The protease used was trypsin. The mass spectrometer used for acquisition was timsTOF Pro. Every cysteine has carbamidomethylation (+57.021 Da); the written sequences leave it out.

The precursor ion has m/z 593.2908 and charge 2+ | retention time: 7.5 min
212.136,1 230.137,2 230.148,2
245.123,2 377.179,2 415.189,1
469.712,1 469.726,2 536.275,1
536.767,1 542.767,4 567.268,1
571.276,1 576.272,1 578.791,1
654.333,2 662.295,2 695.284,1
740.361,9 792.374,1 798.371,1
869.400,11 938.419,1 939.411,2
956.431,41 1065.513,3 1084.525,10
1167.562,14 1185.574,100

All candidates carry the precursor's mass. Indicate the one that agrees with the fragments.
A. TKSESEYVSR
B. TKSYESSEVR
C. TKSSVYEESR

Candidate A. Looking at matched b and y ions, we get 7 for A, 5 for B and 5 for C.

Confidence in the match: almost certain
Assigned peaks: 740.361 y(6), 869.400 y(7), 956.431 y(8), 1084.525 y(9), 542.767 y(9)²⁺, 230.148 b(2), 662.295 b(6), 245.123 y(2)-NH3, 938.419 y(8)-H2O, 939.411 y(8)-NH3, 469.712 y(8)-H2O²⁺, 212.136 b(2)-H2O, 1185.574 precursor